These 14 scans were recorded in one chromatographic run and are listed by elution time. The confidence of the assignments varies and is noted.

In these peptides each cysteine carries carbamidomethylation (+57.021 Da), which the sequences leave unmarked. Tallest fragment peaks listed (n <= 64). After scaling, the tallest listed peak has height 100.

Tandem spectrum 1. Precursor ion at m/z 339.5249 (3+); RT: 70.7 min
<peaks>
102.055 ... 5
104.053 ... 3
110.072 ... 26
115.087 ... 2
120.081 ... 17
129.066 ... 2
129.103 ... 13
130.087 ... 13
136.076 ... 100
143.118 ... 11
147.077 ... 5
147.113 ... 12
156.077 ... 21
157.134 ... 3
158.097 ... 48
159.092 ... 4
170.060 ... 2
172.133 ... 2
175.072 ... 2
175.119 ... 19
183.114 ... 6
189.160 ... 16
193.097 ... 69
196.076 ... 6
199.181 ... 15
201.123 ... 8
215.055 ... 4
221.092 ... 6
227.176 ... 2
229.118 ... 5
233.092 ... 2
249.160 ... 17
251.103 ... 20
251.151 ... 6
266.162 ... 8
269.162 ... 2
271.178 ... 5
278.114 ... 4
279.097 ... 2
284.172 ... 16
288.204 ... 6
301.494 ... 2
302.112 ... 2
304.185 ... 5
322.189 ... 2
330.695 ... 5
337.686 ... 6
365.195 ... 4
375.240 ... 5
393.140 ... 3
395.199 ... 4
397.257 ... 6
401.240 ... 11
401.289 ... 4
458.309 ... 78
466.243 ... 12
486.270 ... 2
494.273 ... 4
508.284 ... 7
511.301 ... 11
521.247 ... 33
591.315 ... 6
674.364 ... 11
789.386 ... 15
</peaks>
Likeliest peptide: LLDYNLHK at M+1 (99%)
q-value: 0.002 | Source protein: Protein canopy homolog 3 (CNPY3, A0A8V0Z9Y3) | Location: 232-239 | Order not shown by the fragments: none
Fragment assignments: 136.076 -> immonium Y, 110.072 -> immonium H, 284.172 -> y2, 199.181 -> a2, 789.386 -> y6, 130.087 -> y1-NH3, 129.103 -> y1-H2O, 147.113 -> y1, 674.364 -> y5, 511.301 -> y4, 266.162 -> y2-H2O, 508.284 -> prec(2+), 397.257 -> y3, 337.686 -> y5(2+), 395.199 -> y6(2+), 365.195 -> int. NLH, 494.273 -> y4-NH3, 393.140 -> int. DYN, 227.176 -> b2, 301.494 -> y7(3+)

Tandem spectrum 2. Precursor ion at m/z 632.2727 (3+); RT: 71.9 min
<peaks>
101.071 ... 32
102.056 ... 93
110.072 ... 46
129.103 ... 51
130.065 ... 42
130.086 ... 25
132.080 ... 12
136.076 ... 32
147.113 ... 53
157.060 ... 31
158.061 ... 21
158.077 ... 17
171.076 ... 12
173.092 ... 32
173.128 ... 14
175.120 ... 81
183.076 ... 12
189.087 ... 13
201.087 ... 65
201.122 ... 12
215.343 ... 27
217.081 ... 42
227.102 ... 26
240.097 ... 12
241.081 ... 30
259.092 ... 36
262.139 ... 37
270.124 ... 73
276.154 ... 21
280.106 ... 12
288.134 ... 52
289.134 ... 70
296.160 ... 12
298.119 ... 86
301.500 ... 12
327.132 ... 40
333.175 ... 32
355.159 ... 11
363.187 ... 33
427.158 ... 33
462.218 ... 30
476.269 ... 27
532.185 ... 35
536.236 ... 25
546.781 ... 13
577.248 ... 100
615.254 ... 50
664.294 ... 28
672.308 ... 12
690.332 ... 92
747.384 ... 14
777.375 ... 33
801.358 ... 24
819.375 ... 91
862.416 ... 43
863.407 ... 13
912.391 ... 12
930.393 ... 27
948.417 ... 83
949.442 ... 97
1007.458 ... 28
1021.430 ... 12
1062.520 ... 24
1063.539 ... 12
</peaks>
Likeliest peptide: TDEGEPEQTELQMEEK at M+2 (80%); alternatively TDEGEPEQ[+0.9840]TELQMEEK at M+1 (10%)
Deamidation and a 13C precursor both add about 1 Da.
Source protein: histone acetyltransferase (EP300, A0A8V0YJ98) | Location: 996-1011
Fragment assignments, taking the likeliest candidate: 102.056 -> immonium E, 147.113 -> y1, 129.103 -> y1-H2O, 217.081 -> b2, 532.185 -> b5, 777.375 -> y6, 101.071 -> immonium Q, 1007.458 -> y8, 664.294 -> y5, 536.236 -> y4, 130.086 -> y1-NH3, 276.154 -> y2, 189.087 -> a2, 672.308 -> y11-H2O(2+)

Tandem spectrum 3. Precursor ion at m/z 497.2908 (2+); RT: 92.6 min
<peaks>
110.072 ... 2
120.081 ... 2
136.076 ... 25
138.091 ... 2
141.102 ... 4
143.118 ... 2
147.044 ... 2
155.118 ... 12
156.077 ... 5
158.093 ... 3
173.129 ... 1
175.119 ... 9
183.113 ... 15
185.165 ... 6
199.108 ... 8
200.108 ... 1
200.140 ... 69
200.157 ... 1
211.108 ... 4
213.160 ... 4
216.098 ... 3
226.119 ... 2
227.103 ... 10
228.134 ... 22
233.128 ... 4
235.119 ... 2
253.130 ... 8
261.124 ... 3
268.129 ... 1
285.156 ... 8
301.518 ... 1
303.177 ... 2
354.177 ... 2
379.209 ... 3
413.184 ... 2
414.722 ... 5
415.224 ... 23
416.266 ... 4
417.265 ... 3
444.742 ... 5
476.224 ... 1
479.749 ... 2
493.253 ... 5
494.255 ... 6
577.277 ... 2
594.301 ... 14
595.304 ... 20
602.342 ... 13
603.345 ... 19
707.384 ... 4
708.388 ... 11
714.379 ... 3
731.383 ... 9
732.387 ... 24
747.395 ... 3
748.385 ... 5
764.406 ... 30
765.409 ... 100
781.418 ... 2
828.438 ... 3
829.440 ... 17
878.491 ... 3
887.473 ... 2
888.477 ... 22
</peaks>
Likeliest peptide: VLTNLVTPH (40%)
Fragment assignments: 253.130 -> y2, 185.165 -> a2, 156.077 -> y1, 213.160 -> b2, 235.119 -> y2-H2O, 110.072 -> immonium H, 354.177 -> y3, 781.418 -> y7

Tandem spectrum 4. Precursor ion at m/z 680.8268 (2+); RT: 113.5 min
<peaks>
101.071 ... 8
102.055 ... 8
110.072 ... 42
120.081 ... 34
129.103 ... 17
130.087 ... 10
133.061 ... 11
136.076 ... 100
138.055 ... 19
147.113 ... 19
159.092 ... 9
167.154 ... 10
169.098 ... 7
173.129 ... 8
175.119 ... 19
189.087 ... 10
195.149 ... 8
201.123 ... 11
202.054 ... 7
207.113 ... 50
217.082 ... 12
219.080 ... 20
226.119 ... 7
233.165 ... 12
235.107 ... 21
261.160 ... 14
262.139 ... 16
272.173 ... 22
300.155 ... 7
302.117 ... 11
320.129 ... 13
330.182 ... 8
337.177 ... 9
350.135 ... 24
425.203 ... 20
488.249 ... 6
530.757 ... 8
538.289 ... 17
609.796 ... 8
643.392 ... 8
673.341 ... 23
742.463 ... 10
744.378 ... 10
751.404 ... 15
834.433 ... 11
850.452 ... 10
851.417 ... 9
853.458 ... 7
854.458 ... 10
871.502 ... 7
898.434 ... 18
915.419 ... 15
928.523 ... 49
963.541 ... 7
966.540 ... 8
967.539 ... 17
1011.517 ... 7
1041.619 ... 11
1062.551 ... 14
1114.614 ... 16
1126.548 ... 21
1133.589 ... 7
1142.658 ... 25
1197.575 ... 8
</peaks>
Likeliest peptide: YADLM[+15.9949]NVLYDK (99%)
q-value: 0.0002 | Specificity: one end was not made by the enzyme | Order not shown by the fragments: N6-V7
Fragment assignments: 136.076 -> immonium Y, 207.113 -> a2, 350.135 -> b3, 1126.548 -> y9, 235.107 -> b2, 425.203 -> y3, 147.113 -> y1, 898.434 -> y7, 538.289 -> y4, 129.103 -> y1-H2O, 262.139 -> y2, 751.404 -> y6, 1062.551 -> y9-CH4SO, 834.433 -> y7-CH4SO, 130.087 -> y1-NH3, 1197.575 -> y10, 1011.517 -> y8, 1133.589 -> y10-CH4SO, 300.155 -> int. ADL

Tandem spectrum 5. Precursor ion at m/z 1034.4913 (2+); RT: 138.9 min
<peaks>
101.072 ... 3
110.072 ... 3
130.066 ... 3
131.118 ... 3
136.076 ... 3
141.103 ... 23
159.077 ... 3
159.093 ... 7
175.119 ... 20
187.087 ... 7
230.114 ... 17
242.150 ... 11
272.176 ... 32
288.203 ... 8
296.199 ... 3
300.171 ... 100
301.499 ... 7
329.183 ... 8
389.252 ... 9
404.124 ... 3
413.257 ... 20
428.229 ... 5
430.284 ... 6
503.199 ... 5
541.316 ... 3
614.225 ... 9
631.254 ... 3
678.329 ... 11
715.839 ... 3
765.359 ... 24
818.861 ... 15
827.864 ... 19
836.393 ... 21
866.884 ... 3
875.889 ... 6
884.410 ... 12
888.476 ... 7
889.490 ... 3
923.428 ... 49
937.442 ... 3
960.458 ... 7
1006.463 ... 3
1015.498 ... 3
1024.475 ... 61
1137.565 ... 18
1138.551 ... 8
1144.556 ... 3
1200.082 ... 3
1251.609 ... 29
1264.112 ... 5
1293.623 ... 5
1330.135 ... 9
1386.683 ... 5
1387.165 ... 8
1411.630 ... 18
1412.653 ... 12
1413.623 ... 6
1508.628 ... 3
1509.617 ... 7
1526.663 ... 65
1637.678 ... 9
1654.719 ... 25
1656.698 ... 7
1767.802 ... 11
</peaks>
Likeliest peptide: LWLQN[+0.9840]CNLTSASCETLR at M+1 (90%)
Order not shown by the fragments: L1-W2, C13-E14
Fragment assignments: 300.171 -> b2, 1526.663 -> y13, 1024.475 -> y9, 923.428 -> y8, 272.176 -> a2, 1251.609 -> y11, 1654.719 -> y14, 765.359 -> y6, 836.393 -> y7, 175.119 -> y1, 413.257 -> b3, 827.864 -> y14(2+), 1137.565 -> y10, 1411.630 -> y12, 818.861 -> y14-H2O(2+), 884.410 -> y15(2+), 242.150 -> int. LQ, 1767.802 -> y15, 678.329 -> y5, 389.252 -> y3, 1637.678 -> y14-NH3, 329.183 -> int. NLT, 288.203 -> y2, 1509.617 -> y13-NH3, 159.093 -> immonium W, 875.889 -> y15-NH3(2+), 428.229 -> int. WLQ, 159.077 -> int. SA, 101.072 -> immonium Q, 1144.556 -> b9, 541.316 -> b4, 1006.463 -> y9-H2O, 404.124 -> int. QN[+0.9840]C

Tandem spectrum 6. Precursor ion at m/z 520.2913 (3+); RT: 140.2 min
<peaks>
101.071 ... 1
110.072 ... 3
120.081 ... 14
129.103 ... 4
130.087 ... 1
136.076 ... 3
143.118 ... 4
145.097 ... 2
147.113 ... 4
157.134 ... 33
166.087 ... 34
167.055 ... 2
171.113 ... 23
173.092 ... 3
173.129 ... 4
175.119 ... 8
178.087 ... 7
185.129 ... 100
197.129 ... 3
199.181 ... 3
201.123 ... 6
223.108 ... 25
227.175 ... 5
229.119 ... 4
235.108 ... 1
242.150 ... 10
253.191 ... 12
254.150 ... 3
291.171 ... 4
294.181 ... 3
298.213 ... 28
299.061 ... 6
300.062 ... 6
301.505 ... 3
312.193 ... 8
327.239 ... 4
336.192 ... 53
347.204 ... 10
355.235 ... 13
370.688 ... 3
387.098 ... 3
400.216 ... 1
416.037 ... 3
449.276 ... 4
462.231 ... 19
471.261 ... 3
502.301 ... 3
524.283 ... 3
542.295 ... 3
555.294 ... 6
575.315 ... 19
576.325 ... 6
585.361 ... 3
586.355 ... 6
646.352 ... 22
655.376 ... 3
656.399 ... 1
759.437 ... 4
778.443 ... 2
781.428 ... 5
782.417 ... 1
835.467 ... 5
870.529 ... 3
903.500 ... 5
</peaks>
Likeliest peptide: ATVQAAIGSLALDTAR at M+1 (99%)
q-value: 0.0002 | Source protein: Solute carrier family 9 member B2 (SLC9B2, A0A8V0YS03) | Location: 509-524 | Order not shown by the fragments: A1-T2, V3-Q4, G8-S9, T14-A15
Fragment assignments: 298.213 -> int. LAL, 223.108 -> y4-NH3(2+), 646.352 -> y6, 575.315 -> y5, 462.231 -> y4, 347.204 -> y3, 242.150 -> int. AIG, 175.119 -> y1, 781.428 -> b9-H2O, 759.437 -> y7, 542.295 -> b6, 524.283 -> b6-H2O, 655.376 -> b7, 254.150 -> b3-H2O, 173.092 -> b2, 471.261 -> b5, 145.097 -> a2, 400.216 -> b4, 101.071 -> immonium Q

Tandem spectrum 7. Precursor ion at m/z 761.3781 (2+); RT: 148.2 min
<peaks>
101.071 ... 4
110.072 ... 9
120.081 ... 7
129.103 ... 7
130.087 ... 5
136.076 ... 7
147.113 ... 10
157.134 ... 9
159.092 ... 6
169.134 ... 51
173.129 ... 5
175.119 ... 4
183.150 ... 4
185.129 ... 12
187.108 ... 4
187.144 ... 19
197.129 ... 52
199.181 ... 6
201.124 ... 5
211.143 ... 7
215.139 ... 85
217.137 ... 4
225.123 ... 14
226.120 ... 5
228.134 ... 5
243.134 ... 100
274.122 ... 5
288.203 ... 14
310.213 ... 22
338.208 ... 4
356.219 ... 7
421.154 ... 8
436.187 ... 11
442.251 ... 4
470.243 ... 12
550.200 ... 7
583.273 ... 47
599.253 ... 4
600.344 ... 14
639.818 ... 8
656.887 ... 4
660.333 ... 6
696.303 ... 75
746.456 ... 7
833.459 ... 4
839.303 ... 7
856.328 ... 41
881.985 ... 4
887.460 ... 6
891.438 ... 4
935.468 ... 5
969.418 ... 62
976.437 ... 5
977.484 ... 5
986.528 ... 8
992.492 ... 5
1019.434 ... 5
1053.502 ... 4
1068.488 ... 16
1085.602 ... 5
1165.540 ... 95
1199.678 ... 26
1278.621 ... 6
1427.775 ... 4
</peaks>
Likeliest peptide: ELLPVLCPYCEK at M+1 (99%)
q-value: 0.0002 | Source protein: Zinc finger AN1-type containing 1 (ZFAND1, A0A1D5PDC2) | Location: 73-84 | Order not shown by the fragments: E1-L2, C10-E11
Fragment assignments: 243.134 -> b2, 1165.540 -> y9, 215.139 -> a2, 696.303 -> y5, 969.418 -> y7, 197.129 -> int. PV, 169.134 -> int. PV-CO, 583.273 -> y9(2+), 856.328 -> y6, 310.213 -> int. LPV, 1068.488 -> y8, 225.123 -> b2-H2O, 470.243 -> int. PVLC, 436.187 -> y3, 147.113 -> y1, 639.818 -> y10(2+), 421.154 -> int. CPY, 211.143 -> int. LP, 356.219 -> b3, 136.076 -> immonium Y, 550.200 -> int. PYCE, 129.103 -> y1-H2O, 839.303 -> y6-NH3, 1278.621 -> y10, 274.122 -> int. LC, 130.087 -> y1-NH3, 183.150 -> int. LP-CO, 599.253 -> y4, 338.208 -> b3-H2O

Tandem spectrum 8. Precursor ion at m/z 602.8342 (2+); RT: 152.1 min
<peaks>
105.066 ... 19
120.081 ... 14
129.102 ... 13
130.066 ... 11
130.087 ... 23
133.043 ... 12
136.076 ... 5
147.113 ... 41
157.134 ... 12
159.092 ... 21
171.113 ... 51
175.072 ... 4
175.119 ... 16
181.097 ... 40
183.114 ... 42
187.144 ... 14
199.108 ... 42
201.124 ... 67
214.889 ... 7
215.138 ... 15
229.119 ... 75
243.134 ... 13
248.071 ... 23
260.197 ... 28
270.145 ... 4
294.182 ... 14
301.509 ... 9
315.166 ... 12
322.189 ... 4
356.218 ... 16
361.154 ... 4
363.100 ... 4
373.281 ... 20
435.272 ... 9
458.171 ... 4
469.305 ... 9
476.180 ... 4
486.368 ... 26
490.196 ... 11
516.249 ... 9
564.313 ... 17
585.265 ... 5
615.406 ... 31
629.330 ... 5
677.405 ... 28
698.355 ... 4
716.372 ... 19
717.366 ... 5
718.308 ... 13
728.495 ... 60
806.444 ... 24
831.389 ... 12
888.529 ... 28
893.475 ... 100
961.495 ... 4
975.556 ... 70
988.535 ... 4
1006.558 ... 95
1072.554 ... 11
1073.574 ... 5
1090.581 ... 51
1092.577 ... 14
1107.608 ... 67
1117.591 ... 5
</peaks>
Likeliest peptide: LDSCLELLIK at M+1 (90%)
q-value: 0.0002 | Source protein: Coatomer subunit beta' (COPB2, A0A8V1A960) | Location: 750-759 | Order not shown by the fragments: none
Fragment assignments: 229.119 -> b2, 975.556 -> y8, 201.124 -> a2, 728.495 -> y6, 1090.581 -> y9, 147.113 -> y1, 615.406 -> y5, 260.197 -> y2, 888.529 -> y7, 486.368 -> y4, 130.087 -> y1-NH3, 373.281 -> y3, 356.218 -> int. LEL, 718.308 -> b6, 129.102 -> y1-H2O, 133.043 -> immonium C(cam), 831.389 -> b7, 490.196 -> int. SCLE, 469.305 -> int. LELL, 516.249 -> int. CLEL, 476.180 -> b4, 458.171 -> b4-H2O, 363.100 -> int. DSC, 361.154 -> int. SCL

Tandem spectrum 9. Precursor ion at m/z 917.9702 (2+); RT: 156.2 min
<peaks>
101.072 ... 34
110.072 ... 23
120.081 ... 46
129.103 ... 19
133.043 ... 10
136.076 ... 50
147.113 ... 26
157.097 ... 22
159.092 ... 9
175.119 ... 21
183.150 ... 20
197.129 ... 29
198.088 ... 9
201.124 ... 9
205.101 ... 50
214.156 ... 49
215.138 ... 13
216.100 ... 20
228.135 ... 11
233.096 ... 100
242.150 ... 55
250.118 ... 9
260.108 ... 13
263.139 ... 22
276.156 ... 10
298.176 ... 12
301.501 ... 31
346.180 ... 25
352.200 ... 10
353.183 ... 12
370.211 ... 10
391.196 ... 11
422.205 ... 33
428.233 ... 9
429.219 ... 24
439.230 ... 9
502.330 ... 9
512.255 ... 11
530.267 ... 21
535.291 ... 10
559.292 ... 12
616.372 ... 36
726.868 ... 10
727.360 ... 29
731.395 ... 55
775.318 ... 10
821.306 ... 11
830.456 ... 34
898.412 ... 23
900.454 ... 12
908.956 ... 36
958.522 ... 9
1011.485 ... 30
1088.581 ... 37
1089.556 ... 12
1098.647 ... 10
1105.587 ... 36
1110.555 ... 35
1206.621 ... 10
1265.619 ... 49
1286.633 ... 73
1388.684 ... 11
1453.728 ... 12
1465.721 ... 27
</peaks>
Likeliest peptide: QIQSLCFQVN[+0.9840]NLLEK (95%); alternatively QIQSLCFQVNN[+0.9840]LLEK (5%)
Same sequence; the site is what is uncertain.
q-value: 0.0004 | Order not shown by the fragments: Q1-I2, S4-L5
Fragment assignments, taking the likeliest candidate: 242.150 -> b2, 731.395 -> y6, 214.156 -> a2, 1265.619 -> y10, 120.081 -> immonium F, 1088.581 -> y9-NH3, 908.956 -> prec-H2O(2+), 616.372 -> y5, 1105.587 -> y9, 830.456 -> y7, 101.072 -> a1, 1465.721 -> y12, 147.113 -> y1, 129.103 -> y1-H2O, 353.183 -> b3-NH3, 352.200 -> b3-H2O, 276.156 -> y2, 370.211 -> b3, 133.043 -> immonium C(cam), 958.522 -> y8, 502.330 -> y4, 439.230 -> b4-H2O

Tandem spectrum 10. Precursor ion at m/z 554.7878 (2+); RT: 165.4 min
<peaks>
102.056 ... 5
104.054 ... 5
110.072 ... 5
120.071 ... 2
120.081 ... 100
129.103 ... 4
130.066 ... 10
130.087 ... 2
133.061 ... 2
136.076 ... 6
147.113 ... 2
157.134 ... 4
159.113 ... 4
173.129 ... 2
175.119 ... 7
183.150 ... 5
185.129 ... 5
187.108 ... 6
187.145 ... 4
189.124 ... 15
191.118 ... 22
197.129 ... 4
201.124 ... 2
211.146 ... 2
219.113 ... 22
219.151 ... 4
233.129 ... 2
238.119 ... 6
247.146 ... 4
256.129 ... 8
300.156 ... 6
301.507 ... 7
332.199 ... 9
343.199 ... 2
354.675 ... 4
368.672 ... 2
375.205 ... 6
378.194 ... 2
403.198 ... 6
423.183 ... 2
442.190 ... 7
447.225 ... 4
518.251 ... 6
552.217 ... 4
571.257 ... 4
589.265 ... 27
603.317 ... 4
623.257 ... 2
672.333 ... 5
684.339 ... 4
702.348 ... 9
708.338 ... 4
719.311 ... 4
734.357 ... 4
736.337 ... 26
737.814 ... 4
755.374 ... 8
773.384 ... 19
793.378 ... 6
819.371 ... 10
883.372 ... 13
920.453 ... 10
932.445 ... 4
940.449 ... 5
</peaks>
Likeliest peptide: AFLADPSAFVA (99%)
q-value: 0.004 | Specificity: one end was not made by the enzyme | Order not shown by the fragments: A1-F2, A4-S7, V10-A11
Fragment assignments: 120.081 -> immonium F, 191.118 -> a2, 219.113 -> b2, 773.384 -> b8, 189.124 -> y2, 920.453 -> b9, 702.348 -> b7, 332.199 -> b3, 755.374 -> b8-H2O, 256.129 -> int. PSA, 403.198 -> int. PSAF, 300.156 -> int. LAD, 238.119 -> int. PSA-H2O, 185.129 -> int. LA, 157.134 -> int. LA-CO, 247.146 -> int. FV, 219.151 -> int. FV-CO, 447.225 -> int. FLAD, 684.339 -> b7-H2O

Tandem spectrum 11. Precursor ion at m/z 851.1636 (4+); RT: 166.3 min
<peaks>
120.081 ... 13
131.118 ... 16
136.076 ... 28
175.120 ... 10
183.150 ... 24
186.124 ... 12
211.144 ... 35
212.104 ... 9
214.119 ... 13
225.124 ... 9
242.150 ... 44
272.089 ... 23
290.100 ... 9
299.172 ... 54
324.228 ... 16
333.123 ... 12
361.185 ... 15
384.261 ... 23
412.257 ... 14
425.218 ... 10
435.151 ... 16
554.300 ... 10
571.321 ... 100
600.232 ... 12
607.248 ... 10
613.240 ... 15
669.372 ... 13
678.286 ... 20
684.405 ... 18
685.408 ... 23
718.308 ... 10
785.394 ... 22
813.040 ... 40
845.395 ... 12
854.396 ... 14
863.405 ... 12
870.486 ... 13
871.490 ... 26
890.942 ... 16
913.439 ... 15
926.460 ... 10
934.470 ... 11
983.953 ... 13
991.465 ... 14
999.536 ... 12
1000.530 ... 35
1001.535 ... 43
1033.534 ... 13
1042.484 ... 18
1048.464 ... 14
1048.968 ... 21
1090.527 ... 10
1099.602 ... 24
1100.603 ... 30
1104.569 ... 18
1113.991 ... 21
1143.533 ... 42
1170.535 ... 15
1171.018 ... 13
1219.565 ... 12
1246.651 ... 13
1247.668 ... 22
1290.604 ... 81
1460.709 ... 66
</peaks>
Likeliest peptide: HSTVHMDEQCPLLAPNPGVAAIHDYADWVR at M+2 (75%)
Fragment assignments: 136.076 -> immonium Y, 785.394 -> y14(2+), 1042.484 -> b19(2+), 890.942 -> y16(2+), 613.240 -> b10(2+), 983.953 -> b18-H2O(2+), 175.120 -> y1, 926.460 -> y17(2+), 718.308 -> b12(2+), 425.218 -> b4

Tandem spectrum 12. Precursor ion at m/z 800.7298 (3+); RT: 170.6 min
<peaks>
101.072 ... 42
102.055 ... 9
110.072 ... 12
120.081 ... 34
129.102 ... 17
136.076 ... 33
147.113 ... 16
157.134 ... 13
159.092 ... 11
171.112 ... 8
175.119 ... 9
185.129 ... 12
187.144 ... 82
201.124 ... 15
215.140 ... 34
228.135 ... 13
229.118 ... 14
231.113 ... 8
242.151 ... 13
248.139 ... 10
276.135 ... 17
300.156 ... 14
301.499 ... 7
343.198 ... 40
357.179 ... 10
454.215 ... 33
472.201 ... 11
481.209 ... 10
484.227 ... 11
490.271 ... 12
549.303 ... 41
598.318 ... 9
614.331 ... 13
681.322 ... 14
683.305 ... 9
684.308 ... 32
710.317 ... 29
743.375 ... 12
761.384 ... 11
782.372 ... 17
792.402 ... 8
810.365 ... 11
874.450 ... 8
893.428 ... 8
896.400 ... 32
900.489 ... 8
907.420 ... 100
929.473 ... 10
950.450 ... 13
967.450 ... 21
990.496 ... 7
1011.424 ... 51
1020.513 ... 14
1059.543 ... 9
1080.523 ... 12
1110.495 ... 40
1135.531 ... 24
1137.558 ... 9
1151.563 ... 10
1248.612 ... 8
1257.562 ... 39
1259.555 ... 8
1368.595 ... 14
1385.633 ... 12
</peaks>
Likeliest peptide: LNEDPNVQGLALDLPESLCSSK at M+1 (99%)
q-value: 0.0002 | Source protein: Monofunctional C1-tetrahydrofolate synthase, mitochondrial (MTHFD1L, A0A8V0XSP4) | Location: 111-132 | Order not shown by the fragments: L1-N2, P5-N6, Q8-G9, S17-L18, C19-S21
Fragment assignments: 907.420 -> y8, 101.072 -> immonium Q, 454.215 -> y8(2+), 684.308 -> b6 isotope, 1135.531 -> y10, 967.450 -> b9, 782.372 -> b7, 129.102 -> y1-H2O, 147.113 -> y1, 681.322 -> y6, 300.156 -> int. ALD, 1020.513 -> y9, 228.135 -> b2, 242.151 -> int. GLA, 1080.523 -> b10, 810.365 -> y7, 472.201 -> b4, 1151.563 -> b11, 357.179 -> b3, 481.209 -> y4, 683.305 -> b6, 102.055 -> immonium E, 1248.612 -> y11

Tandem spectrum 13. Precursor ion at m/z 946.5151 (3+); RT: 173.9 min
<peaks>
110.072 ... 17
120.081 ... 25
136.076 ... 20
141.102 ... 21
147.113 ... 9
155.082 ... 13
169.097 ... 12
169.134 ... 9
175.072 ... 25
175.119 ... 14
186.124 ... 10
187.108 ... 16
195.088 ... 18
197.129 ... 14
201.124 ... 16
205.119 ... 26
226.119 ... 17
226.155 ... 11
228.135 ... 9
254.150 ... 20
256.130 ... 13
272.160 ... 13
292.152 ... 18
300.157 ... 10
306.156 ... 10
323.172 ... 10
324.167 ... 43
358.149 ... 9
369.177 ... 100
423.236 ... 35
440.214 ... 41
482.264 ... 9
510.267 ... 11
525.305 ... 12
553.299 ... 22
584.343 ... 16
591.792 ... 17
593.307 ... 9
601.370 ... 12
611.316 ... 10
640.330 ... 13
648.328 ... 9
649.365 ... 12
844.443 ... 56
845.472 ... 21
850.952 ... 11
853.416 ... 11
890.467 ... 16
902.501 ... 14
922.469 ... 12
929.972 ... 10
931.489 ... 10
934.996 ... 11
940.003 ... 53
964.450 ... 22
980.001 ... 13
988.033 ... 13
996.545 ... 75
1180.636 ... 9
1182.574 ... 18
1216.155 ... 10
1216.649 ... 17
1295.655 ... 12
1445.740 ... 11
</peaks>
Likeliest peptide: SIAIAAGVPVVPGTSAPVATLGEAQDFAAR at M+1 (45%)
Fragment assignments: 120.081 -> immonium F, 964.450 -> y9, 254.150 -> b3-H2O, 584.343 -> b7, 201.124 -> b2, 175.119 -> y1, 272.160 -> b3, 1445.740 -> y14, 929.972 -> y19(2+)

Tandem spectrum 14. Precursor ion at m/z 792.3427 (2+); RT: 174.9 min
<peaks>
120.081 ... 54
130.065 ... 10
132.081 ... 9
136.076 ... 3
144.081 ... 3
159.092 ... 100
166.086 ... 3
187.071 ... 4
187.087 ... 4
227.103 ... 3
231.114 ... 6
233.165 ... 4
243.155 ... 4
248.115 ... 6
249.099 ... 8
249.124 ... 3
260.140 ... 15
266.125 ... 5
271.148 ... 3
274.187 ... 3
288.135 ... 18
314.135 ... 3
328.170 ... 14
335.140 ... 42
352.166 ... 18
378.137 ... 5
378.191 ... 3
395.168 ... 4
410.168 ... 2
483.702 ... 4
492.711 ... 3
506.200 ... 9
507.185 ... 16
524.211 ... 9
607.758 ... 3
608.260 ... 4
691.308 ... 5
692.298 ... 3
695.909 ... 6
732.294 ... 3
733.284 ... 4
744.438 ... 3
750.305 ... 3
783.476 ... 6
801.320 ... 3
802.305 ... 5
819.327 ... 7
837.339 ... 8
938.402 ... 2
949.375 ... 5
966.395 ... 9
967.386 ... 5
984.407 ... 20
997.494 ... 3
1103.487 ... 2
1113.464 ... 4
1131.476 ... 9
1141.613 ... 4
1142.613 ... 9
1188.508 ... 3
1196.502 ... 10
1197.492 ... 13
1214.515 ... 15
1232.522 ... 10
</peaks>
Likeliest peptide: QHEEPESFFTWF (99%)
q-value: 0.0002 | Specificity: one end was not made by the enzyme | Order not shown by the fragments: Q1-H2, P5-E6
Fragment assignments: 159.092 -> immonium W, 120.081 -> immonium F, 984.407 -> b8, 288.135 -> int. TW, 352.166 -> y2, 507.185 -> b4-NH3, 260.140 -> int. TW-CO, 1214.515 -> b10-H2O, 1232.522 -> b10, 966.395 -> b8-H2O, 524.211 -> b4, 1131.476 -> b9, 506.200 -> b4-H2O, 837.339 -> b7, 249.099 -> b2-NH3, 819.327 -> b7-H2O, 231.114 -> int. FT-H2O, 248.115 -> b2-H2O, 266.125 -> b2, 967.386 -> b8-NH3, 733.284 -> b6-NH3, 1113.464 -> b9-H2O, 483.702 -> b8-H2O(2+), 395.168 -> b3, 608.260 -> b10-H2O(2+) isotope, 249.124 -> int. FT, 166.086 -> y1, 607.758 -> b10-H2O(2+), 732.294 -> b6-H2O, 314.135 -> int. PES, 227.103 -> int. EP, 750.305 -> b6, 492.711 -> b8(2+), 1103.487 -> a9, 410.168 -> b7-H2O(2+)

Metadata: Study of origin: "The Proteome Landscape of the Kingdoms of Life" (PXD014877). Conditions of this sample: organism: Gallus gallus; fraction: high-pH fraction 7. Digestion: trypsin. The instrument was Q Exactive, and the fragmentation method was HCD.